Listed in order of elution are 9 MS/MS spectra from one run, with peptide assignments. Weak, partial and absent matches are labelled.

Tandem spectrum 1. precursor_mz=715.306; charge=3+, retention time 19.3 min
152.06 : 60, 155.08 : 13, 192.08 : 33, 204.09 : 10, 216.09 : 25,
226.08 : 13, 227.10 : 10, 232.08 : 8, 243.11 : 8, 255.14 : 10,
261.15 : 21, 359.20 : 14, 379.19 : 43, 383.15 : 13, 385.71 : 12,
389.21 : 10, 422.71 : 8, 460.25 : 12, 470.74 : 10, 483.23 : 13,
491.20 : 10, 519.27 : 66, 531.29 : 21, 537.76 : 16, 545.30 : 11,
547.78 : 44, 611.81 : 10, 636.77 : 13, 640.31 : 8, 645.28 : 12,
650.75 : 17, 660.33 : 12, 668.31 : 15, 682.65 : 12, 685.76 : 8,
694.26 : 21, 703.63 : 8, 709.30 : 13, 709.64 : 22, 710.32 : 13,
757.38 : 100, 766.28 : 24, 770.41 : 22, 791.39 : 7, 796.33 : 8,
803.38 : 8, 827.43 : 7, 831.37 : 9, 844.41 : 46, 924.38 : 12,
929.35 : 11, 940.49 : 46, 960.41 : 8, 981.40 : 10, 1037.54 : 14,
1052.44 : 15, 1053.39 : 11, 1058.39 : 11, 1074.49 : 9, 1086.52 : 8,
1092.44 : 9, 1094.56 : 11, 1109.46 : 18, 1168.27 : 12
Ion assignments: y_3 359.20, y_4 460.25, y_5 531.29, y_6 660.33, y_7 757.38, y_7++ 379.19, y_8 844.41, y_8++ 422.71, y_10 1086.52, b_7 766.28, b_8 929.35, b_9 1058.39, b_11++ 650.75, b_12++ 694.26, y_2-NH3 255.14, b_5-H3PO4 483.23, b_7-H3PO4 668.31, b_8-H3PO4 831.37, b_9-H3PO4 960.41, b_12-H3PO4++ 645.28, b_12-NH3++ 685.76, precursor-H3PO4+++ 682.65, precursor-H2O+++ 709.30, precursor-NH3+++ 709.64, internal-PE 227.10, internal-NQ 243.11
Rank 1: RAAS(ph)DGQYENQSPEATSPR
Confidence: probable, 95%
Molecular formula: C83H131N28O37P | Cleavages seen: 9 of 18 | Observed mass: 2142.896 Da

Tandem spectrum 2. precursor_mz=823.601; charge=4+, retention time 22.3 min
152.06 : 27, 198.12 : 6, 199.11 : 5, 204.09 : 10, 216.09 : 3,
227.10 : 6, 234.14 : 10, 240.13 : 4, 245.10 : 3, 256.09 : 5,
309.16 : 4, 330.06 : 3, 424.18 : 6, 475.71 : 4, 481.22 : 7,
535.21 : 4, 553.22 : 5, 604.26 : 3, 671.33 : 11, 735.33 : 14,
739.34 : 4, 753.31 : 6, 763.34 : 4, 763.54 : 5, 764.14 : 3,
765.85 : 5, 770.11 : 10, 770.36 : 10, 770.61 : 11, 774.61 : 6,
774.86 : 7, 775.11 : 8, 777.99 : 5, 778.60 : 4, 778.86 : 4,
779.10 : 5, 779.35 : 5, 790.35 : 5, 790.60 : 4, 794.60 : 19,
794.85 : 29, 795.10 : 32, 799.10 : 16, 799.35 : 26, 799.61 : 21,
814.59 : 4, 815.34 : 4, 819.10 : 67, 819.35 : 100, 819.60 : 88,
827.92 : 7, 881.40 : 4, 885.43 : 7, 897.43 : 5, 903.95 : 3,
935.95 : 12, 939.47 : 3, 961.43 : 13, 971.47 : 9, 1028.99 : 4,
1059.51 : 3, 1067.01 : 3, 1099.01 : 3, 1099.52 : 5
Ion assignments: y_2 234.14, y_6 735.33, y_8 961.43, y_8++ 481.22, y_15++ 827.92, y_16++ 885.43, y_17++ 935.95, y_18++ 971.47, y_6-CH4SO 671.33, y_7-NH3++ 424.18, y_8-CH4SO 897.43, y_17-CH4SO++ 903.95, y_18-CH4SO++ 939.47, y_21-H3PO4++ 1099.01, precursor-H3PO4++++ 799.10, precursor-H2O++++ 819.10, precursor-NH3++++ 819.35, precursor-H3PO4++++ iso1 799.35, precursor-H3PO4++++ iso2 799.61, precursor-NH3++++ iso1 819.60, y_21-H3PO4++ iso1 1099.52
Rank 1: EDS(ph)KEAEKS(ph)GEATDGARPQALPEPM(ox)QESK
Confidence: possible, 55%
Also possible: EDS(ph)KEAEKS(ph)GEATDGARPQALPEP(ox)MQESK (unlikely, 15%)
Observed mass: 3290.375 Da

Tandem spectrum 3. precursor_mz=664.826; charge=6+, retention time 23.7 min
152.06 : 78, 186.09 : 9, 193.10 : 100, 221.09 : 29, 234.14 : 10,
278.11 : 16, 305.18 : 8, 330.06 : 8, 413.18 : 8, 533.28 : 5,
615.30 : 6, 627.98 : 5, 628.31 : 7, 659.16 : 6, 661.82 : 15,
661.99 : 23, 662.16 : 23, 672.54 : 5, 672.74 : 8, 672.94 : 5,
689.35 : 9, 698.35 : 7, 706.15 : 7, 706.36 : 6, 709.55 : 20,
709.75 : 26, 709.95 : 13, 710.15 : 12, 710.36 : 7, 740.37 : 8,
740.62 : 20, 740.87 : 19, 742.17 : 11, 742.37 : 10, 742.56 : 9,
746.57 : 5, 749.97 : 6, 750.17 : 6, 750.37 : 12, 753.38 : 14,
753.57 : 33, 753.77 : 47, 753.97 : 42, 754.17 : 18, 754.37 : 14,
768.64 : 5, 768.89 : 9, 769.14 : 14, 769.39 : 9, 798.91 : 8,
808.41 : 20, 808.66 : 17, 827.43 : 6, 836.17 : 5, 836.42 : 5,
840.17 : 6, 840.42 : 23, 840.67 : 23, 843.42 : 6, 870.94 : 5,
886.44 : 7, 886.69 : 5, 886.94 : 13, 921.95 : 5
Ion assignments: y_2 234.14, y_3 305.18, y_13++ 689.35, y_17+++ 615.30, y_24+++ 843.42, b_2 221.09, b_3 278.11, a_2 193.10, precursor-H2O^6 661.82, precursor-NH3^6 661.99, internal-GAG 186.09, precursor-NH3^6 iso1 662.16
Rank 1: GYGYGQGAGTLSTDKGESLGIKHEEAPGHRPTTNPN(deam)ASK
Confidence: unlikely, 30%
Also possible: GYGYGQGAGTLSTDKGESLGIKHEEAPGHRPTTN(deam)PNASK (unlikely, 10%)
Observed mass: 3982.912 Da

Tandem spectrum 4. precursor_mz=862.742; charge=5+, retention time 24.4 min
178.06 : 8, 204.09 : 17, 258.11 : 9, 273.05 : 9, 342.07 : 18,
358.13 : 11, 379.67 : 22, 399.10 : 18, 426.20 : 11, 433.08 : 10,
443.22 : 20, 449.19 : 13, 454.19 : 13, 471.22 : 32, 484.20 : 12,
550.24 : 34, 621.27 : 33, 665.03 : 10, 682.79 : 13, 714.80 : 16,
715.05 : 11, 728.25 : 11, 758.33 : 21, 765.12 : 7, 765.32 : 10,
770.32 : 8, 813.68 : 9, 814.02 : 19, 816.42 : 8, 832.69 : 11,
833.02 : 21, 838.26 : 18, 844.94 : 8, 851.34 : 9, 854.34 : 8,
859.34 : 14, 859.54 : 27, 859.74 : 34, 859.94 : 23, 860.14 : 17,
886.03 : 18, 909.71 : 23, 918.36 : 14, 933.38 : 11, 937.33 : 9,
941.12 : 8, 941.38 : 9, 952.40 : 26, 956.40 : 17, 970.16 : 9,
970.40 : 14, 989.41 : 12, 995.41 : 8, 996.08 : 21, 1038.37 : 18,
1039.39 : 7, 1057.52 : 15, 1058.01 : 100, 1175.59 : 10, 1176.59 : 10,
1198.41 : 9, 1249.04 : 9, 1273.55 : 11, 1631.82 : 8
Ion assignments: y_4 449.19, y_5 550.24, y_6 621.27, y_7 758.33, y_7++ 379.67, y_8 918.36, y_9 989.41, y_12 1273.55, y_21+++ 813.68, y_22+++ 832.69, y_23+++ 886.03, y_24+++ 909.71, y_25+++ 933.38, y_26+++ 952.40, y_27+++ 995.41, b_2 273.05, b_3 433.08, b_8 838.26, b_9 937.33, b_10 1038.37, b_11 1198.41, b_13++ 728.25, precursor-NH3^5 859.34, internal-EGA 258.11, y_21+++ iso1 814.02, y_22+++ iso1 833.02, precursor-NH3^5 iso1 859.54, precursor-NH3^5 iso2 859.74, precursor-NH3^5 iso3 859.94
Rank 1: C(pyrocam)EC(cam)GPGGHVTC(cam)QEGAAC(cam)GPHEEC(cam)RLEDGVQAC(cam)HATGC(cam)GR
Confidence: likely, 75%
Observed mass: 4308.674 Da

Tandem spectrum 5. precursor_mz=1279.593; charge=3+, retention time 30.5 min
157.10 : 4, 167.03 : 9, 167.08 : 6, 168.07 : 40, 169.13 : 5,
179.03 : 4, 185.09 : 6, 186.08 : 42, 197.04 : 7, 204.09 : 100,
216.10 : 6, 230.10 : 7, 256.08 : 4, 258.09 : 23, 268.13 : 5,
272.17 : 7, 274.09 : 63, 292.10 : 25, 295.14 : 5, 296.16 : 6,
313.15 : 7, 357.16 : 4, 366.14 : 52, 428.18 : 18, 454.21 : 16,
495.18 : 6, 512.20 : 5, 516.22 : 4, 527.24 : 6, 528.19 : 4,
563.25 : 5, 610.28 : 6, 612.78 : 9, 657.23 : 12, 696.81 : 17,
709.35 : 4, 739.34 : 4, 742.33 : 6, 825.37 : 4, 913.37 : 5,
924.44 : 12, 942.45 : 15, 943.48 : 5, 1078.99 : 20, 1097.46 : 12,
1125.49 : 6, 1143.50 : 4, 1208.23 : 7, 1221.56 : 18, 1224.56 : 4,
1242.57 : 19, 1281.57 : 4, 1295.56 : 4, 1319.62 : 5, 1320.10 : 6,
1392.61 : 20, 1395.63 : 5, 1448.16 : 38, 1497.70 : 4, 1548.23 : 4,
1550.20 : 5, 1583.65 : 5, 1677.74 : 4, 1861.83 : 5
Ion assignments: y_2 272.17, y_7 913.37, y_9 1097.46, y_11 1295.56, y_12 1392.61, y_12++ 696.81, y_15 1677.74, y_17 1861.83, y_20++ 1078.99, y_23++ 1221.56, y_25++ 1319.62, y_27++ 1448.16, y_28++ 1497.70, y_29++ 1548.23, b_2 216.10, b_3 313.15, b_7 742.33, b_9 942.45, b_3-H2O 295.14, b_8-H2O 825.37, b_9-H2O 924.44, internal-TPP 296.16, internal-VPC(cam) 357.16, internal-PSQD 428.18, internal-VPC(cam)P 454.21, internal-PSQDV 527.24
Rank 1: TNPSQDVTVPC(cam)PVPSTPPTPSPSTPPTPSPSC(cam)C(cam)HPR
Confidence: probable, 90%
Molecular formula: C162H254N46O56S3 | Cleavages seen: 15 of 35 | Observed mass: 3835.757 Da

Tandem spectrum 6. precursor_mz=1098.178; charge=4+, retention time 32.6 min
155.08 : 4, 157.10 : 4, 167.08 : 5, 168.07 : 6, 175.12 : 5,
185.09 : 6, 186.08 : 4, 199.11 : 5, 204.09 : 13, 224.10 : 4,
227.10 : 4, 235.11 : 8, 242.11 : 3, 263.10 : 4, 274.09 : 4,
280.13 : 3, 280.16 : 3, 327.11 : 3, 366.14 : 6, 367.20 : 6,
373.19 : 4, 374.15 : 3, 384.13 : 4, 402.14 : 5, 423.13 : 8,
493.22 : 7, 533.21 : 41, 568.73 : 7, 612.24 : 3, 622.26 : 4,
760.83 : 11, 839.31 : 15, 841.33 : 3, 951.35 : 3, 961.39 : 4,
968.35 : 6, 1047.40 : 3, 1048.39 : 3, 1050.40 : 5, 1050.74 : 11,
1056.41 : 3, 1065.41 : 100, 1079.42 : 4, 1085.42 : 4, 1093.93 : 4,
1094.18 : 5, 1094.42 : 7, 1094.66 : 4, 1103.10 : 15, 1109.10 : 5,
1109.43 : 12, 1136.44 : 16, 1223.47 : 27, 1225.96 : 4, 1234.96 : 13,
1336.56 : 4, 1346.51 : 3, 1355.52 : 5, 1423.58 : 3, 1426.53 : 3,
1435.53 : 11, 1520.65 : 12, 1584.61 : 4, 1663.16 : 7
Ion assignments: y_1 175.12, y_4 493.22, y_5 622.26, y_7 839.31, y_8 968.35, y_9 1065.41, y_9++ 533.21, y_10 1136.44, y_10++ 568.73, y_11 1223.47, y_11++ 612.24, y_12 1336.56, y_13 1423.58, y_14 1520.65, y_14++ 760.83, y_18++ 961.39, b_2 263.10, b_3 423.13, b_20++ 1234.96, b_23++ 1355.52, b_24++ 1435.53, b_27+++ 1056.41, b_28+++ 1085.42, b_29++ 1663.16, b_29+++ 1109.10, y_9-H2O 1047.40, y_9-NH3 1048.39, b_20-H2O++ 1225.96, b_23-H2O++ 1346.51, b_24-H2O++ 1426.53, a_2 235.11, precursor-NH3++++ 1093.93, internal-PG 155.08, internal-PS-CO 157.10, internal-PS-H2O 167.08, internal-PS 185.09, internal-PE-CO 199.11, internal-PGS-H2O 224.10, internal-PE 227.10, internal-PGS 242.11, internal-PFQ 373.19, internal-SC(cam)PG 402.14, precursor-NH3++++ iso1 1094.18, precursor-NH3++++ iso2 1094.42, b_29+++ iso1 1109.43
Rank 1: DFC(cam)PFQC(cam)PAHSHYELC(cam)GDSC(cam)PGSC(cam)PSLSAPEGC(cam)ESAC(cam)R
Confidence: probable, 90%
Molecular formula: C178H261N53O64S7 | Cleavages seen: 15 of 37 | Observed mass: 4388.683 Da

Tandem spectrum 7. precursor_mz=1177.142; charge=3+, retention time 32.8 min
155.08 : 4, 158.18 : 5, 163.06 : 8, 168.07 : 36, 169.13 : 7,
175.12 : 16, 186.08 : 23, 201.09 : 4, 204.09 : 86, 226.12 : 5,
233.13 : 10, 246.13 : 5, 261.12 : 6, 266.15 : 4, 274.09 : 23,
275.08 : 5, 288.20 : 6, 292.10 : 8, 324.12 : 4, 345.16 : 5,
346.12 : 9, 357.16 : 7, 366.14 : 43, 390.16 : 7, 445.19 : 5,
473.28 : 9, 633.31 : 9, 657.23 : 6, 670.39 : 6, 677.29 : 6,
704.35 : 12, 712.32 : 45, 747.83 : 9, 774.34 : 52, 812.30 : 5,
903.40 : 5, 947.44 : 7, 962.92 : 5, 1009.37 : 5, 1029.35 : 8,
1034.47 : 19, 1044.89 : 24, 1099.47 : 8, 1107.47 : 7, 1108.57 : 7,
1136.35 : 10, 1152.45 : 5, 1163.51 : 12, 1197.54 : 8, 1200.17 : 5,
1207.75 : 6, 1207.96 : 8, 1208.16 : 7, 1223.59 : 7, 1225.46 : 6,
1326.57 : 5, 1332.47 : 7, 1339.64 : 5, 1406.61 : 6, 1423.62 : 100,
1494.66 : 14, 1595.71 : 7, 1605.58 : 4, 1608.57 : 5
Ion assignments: y_1 175.12, y_2 288.20, y_4 473.28, y_5 633.31, y_6 704.35, y_8 947.44, y_9 1034.47, y_10 1163.51, y_11 1326.57, y_12 1423.62, y_12++ 712.32, y_13 1494.66, y_13++ 747.83, y_14 1595.71, y_17++ 962.92, y_19++ 1099.47, y_21++ 1197.54, b_3 275.08, b_11 1136.35, b_13 1332.47, b_15 1605.58, y_12-NH3 1406.61, internal-C(cam)LA 345.16, internal-QGC(cam) 346.12, internal-C(cam)PV 357.16, internal-PYE 390.16
Rank 1: GC(cam)GEGC(cam)GP(ox)QGC(cam)PVC(cam)LAEETAPYESNEAC(cam)GQLR
Confidence: likely, 65%
Observed mass: 3528.404 Da

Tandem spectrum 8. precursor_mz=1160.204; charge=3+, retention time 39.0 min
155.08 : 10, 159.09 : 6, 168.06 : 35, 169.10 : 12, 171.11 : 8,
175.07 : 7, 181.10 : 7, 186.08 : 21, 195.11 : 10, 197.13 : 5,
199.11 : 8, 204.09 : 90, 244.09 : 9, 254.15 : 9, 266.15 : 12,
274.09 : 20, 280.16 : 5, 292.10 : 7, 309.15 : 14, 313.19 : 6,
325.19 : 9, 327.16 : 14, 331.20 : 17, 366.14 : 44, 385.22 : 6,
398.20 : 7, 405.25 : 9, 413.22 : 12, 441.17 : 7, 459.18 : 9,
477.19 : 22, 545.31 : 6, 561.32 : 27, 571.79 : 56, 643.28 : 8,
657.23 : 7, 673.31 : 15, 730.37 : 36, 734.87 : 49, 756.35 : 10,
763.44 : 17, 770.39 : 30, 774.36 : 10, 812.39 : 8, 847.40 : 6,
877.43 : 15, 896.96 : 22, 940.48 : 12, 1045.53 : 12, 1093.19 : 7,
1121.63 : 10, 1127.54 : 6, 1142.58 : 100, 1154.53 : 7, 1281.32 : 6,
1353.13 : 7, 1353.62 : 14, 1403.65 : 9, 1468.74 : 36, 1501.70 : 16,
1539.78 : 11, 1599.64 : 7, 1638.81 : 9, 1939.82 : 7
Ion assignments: y_3 331.20, y_7 730.37, y_8 877.43, y_10 1045.53, y_11 1142.58, y_11++ 571.79, y_14 1468.74, y_14++ 734.87, y_15 1539.78, y_15++ 770.39, y_18++ 896.96, y_25++ 1353.13, y_26++ 1403.65, y_28++ 1501.70, b_2 175.07, b_5 477.19, b_7 673.31, b_8 774.36, b_18 1939.82, y_3-H2O 313.19, b_3-H2O 244.09, b_5-H2O 459.18, b_8-H2O 756.35, precursor-H3PO4+++ 1127.54, precursor-NH3+++ 1154.53, internal-PG 155.08, internal-AP 169.10, internal-VA 171.11, internal-TP-H2O 181.10, internal-PP 195.11, internal-PV 197.13, internal-TP 199.11, internal-PGV 254.15, internal-PPA 266.15, internal-PTQ-H2O 309.15, internal-QPV 325.19, internal-PTQ 327.16, internal-APTQ 398.20, internal-PPAF 413.22, Imm-W 159.09, y_25++ iso1 1353.62
Rank 1: SSSSQPVTPVS(ph)PVWS(ph)PGVAPTQPPAFPTSNPSK
Confidence: possible, 50%
Also possible: SSSSQPVT(ph)PVS(ph)PVWSPGVAPTQPPAFPTSNPSK (unlikely, 5%)
Observed mass: 3477.590 Da

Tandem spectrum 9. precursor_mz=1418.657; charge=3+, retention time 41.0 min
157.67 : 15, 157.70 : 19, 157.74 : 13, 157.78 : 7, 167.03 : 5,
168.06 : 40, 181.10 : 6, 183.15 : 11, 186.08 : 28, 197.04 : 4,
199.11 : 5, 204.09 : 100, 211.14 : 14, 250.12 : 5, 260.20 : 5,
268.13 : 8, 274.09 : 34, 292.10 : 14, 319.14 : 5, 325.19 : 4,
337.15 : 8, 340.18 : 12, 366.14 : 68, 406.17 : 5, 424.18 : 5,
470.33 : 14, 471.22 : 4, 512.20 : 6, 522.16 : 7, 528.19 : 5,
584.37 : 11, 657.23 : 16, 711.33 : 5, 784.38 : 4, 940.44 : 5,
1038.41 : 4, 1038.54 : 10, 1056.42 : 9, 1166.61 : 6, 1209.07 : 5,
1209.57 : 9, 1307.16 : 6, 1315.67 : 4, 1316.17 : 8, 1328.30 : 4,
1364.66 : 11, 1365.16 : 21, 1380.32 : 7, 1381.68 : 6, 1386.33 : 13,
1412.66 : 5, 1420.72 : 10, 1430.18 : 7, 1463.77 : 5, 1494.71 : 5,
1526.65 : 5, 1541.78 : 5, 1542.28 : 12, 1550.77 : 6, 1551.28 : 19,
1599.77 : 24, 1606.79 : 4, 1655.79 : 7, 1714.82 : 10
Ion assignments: y_2 260.20, y_4 470.33, y_5 584.37, y_11 1166.61, y_14 1463.77, y_19++ 1038.54, y_22++ 1209.07, y_25++ 1364.66, y_26++ 1430.18, y_27++ 1494.71, y_29++ 1599.77, b_10 1056.42, b_14 1526.65, y_25-H3PO4++ 1315.67, y_29-H3PO4++ 1550.77, b_5-H2O 522.16, b_10-H2O 1038.41, precursor-H2O+++ 1412.66, y_22++ iso1 1209.57, y_25-H3PO4++ iso1 1316.17, y_25++ iso1 1365.16, y_29-H3PO4++ iso1 1551.28
Rank 1: SSS(ph)PTSSLTQPIEMPTLSSS(ph)PTEERPTVGPGQQDNPLLK
Confidence: unlikely, 30%
Also possible: S(ph)SSPTSSLTQPIEMPTLSSS(ph)PTEERPTVGPGQQDNPLLK (unlikely, 10%); SSS(ph)PTSSLTQPIEMPTLS(ph)SSPTEERPTVGPGQQDNPLLK (unlikely, 10%); SSS(ph)PTSSLTQPIEMPTLSS(ph)SPTEERPTVGPGQQDNPLLK (unlikely, 10%)
Observed mass: 4252.949 Da

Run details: Proteins were digested with trypsin. Fragmentation was carried out by HCD.